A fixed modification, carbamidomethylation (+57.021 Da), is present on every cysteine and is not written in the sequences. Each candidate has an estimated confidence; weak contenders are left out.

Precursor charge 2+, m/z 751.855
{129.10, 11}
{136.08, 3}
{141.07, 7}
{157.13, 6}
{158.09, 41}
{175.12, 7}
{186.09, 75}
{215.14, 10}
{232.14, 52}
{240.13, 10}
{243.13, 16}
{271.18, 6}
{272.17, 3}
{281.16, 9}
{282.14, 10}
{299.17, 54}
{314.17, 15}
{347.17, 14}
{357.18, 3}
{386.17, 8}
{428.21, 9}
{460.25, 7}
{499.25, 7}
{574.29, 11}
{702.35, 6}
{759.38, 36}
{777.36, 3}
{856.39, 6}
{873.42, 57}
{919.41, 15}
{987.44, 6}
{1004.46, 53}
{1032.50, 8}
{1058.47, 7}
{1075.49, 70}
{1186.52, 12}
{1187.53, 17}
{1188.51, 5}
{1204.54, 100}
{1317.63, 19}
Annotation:
* 175.12 = y1
* 232.14 = y2
* 347.17 = y3
* 460.25 = y4
* 574.29 = y5
* 702.35 = y6
* 759.38 = y7
* 873.42 = y8
* 1004.46 = y9
* 1075.49 = y10
* 1204.54 = y11
* 1317.63 = y12
* 186.09 = b2
* 299.17 = b3
* 428.21 = b4
* 499.25 = b5
* 856.39 = y8-NH3
* 987.44 = y9-NH3
* 1058.47 = y10-NH3
* 1186.52 = y11-H2O
* 281.16 = b3-H2O
* 282.14 = b3-NH3
* 158.09 = a2
* 271.18 = a3
* 215.14 = int(IE-CO)
* 243.13 = int(IE)
* 314.17 = int(AIE)
* 1187.53 = y11-H2O iso1
Candidate sequences:
1. NAIEAMNGQNLDGR (very strong, 99%)
Modified residues: none
Formula: C59H99N21O23S
Bonds covered: 12 of 13
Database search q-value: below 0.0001
Source protein: RRM domain-containing protein (A0A3Q7IGQ1)
Position in protein: 63-76

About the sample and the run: The sample material stems from Solanum lycopersicum. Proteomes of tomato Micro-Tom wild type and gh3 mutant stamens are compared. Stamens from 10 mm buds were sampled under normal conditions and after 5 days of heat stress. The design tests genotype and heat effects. Stamens ground, lysed in SDT buffer, FASP tryptic digestion, nano-UPLC coupled to Q Exactive Plus orbitrap mass spectrometer. Conditions of this sample: strain: Micro-Tom; material: stamens from 10 mm floral buds. The digestion used trypsin.